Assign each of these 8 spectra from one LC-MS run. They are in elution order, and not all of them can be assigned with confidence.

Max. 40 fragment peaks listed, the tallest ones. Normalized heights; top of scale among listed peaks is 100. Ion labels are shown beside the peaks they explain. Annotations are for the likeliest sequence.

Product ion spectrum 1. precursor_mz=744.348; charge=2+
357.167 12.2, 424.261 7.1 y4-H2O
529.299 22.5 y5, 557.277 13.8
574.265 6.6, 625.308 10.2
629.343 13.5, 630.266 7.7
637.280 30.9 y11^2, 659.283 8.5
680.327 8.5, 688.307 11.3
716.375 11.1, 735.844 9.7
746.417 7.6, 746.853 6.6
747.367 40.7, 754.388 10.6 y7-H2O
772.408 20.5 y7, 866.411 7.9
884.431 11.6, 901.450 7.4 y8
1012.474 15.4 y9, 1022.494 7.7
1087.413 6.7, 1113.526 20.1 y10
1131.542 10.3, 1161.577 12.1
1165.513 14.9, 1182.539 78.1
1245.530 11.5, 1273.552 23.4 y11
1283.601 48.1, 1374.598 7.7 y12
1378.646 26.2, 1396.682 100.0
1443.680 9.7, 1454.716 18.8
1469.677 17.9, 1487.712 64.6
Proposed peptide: ITC[Carbamidomethyl]TE[Dehydrated]EGWSPTPK
Assignment confidence: 0.70
Other candidates: ITC[Carbamidomethyl]T[Dehydrated]EEGWSPTPK (confidence 0.10); ITC[Carbamidomethyl]TEE[Dehydrated]GWSPTPK (confidence 0.05)

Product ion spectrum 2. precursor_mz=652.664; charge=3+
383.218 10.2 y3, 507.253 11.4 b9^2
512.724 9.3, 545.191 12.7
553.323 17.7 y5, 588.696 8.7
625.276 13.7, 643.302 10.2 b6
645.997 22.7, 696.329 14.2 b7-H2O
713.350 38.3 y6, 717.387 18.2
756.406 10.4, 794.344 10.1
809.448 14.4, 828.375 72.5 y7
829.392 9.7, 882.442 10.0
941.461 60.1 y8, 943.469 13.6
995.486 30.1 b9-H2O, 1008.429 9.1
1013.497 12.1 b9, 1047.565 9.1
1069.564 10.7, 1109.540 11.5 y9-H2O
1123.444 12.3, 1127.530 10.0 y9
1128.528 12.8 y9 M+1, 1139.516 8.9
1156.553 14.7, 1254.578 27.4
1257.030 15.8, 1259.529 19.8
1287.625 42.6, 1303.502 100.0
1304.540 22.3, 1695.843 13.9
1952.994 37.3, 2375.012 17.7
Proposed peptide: EQAAKN[Deamidated]AIWIDC[Carbamidomethyl]GIHAR selected as M+2
Assignment confidence: 0.70
Other candidates: EQ[Deamidated]AAKNAIWIDC[Carbamidomethyl]GIHAR selected as M+2 (confidence 0.20)

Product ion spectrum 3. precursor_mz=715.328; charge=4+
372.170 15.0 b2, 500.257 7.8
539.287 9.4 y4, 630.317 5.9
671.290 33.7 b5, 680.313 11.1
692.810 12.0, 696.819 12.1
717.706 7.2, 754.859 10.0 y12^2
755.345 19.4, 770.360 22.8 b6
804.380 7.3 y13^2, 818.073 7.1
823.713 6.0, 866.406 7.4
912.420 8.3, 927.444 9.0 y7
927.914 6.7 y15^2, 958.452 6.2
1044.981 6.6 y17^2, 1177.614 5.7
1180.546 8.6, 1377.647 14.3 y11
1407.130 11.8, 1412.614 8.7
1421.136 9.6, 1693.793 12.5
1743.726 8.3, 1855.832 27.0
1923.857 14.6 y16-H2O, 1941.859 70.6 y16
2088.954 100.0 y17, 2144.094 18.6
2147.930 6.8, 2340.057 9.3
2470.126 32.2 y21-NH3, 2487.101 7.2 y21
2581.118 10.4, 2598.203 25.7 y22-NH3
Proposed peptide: [Carbamidomethyl]-WQQGNVFSC[Carbamidomethyl]SVMHEALHNHYTQK
Assignment confidence: 0.40
Other candidates: none of these (confidence 0.60)

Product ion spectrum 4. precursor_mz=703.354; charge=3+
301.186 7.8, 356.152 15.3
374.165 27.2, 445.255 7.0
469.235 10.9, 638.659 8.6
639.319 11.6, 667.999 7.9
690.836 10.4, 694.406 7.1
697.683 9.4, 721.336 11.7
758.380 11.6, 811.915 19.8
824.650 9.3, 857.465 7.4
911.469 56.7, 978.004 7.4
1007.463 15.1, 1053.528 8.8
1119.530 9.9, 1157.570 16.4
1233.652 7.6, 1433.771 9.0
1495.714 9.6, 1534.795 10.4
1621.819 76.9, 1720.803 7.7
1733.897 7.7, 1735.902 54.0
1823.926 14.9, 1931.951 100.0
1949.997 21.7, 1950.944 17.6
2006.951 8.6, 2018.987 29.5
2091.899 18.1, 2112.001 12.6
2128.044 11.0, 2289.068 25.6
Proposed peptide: no peptide assigned

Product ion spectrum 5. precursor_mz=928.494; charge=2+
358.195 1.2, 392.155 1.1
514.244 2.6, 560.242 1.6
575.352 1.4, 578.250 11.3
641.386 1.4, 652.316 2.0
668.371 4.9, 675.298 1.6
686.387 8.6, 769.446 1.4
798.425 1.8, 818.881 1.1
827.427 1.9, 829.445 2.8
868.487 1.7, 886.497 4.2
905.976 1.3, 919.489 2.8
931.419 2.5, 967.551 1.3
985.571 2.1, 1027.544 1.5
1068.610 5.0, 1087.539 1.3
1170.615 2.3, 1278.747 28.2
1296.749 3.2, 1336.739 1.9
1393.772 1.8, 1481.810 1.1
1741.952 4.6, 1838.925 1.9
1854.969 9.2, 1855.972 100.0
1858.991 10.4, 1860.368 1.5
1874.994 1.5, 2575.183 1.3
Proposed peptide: none found

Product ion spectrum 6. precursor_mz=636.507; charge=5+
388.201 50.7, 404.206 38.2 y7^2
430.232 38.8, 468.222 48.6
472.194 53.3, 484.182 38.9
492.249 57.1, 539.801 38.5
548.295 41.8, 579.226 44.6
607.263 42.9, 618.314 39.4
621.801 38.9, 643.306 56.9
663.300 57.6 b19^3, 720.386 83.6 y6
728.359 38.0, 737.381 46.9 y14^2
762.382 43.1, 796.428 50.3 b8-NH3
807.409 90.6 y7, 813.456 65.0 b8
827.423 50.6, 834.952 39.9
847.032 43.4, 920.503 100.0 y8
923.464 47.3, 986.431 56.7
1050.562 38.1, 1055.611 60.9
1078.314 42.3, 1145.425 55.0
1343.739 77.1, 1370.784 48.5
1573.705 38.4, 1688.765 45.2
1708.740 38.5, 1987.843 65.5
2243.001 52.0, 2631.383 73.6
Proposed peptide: KVADALTNAVAHVDDM[Oxidation]PNALSALSDLHAHK, carrying a calcium ion in place of two protons (+37.947 Da) at an undetermined site
Assignment confidence: 0.30
Other candidates: none of these (confidence 0.70)

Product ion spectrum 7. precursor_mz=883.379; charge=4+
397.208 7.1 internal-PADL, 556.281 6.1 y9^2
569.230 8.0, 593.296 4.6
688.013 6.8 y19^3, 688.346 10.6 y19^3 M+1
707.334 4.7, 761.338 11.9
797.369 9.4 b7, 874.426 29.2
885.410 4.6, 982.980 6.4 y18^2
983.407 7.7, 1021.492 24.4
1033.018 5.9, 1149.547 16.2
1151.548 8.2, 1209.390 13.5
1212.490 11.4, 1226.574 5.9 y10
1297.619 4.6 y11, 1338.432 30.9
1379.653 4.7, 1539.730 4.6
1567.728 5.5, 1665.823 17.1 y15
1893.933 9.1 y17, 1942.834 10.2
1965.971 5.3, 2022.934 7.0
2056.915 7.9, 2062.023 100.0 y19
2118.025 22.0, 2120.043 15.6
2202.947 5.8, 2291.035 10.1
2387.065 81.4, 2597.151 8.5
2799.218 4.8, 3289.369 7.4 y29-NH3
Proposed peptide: SHC[Carbamidomethyl]IAEVENDEM[Oxidation]PADLPSLAADFVESKDVC[Carbamidomethyl]K plus a calcium ion in place of two protons (+37.947 Da), site not determined
Assignment confidence: 0.35
Other candidates: none of these (confidence 0.65)

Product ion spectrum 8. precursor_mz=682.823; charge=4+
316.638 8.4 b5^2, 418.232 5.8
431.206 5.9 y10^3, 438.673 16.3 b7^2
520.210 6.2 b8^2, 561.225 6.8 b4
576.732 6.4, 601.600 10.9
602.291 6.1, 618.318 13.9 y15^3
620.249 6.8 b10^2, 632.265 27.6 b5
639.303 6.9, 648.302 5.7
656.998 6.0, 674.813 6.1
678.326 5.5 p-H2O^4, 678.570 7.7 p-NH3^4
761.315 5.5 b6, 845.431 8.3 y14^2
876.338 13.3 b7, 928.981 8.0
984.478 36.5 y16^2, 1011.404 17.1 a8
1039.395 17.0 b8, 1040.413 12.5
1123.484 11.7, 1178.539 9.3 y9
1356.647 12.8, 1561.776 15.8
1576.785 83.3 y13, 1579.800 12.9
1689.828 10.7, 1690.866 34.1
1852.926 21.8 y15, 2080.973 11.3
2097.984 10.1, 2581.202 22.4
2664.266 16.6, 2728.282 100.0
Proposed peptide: RM[Oxidation]PC[Carbamidomethyl]AEDYLSVVLNQLC[Carbamidomethyl]VLHEK and a potassium ion in place of a proton (+37.956 Da), position not fixed by the fragments
Assignment confidence: 0.25
Other candidates: RMP[Oxidation]C[Carbamidomethyl]AEDYLSVVLNQLC[Carbamidomethyl]VLHEK, carrying a potassium ion in place of a proton (+37.956 Da) at an undetermined site (confidence 0.10); none of these (confidence 0.65)

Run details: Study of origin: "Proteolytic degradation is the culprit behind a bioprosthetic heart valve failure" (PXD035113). Source species: Homo sapiens. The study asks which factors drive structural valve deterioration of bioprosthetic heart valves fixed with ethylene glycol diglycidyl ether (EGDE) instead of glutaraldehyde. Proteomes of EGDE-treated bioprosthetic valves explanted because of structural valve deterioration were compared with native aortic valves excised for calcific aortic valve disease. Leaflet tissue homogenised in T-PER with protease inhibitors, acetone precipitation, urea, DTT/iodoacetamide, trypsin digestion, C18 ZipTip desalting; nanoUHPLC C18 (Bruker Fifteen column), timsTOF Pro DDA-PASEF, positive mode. Digestion enzyme: trypsin.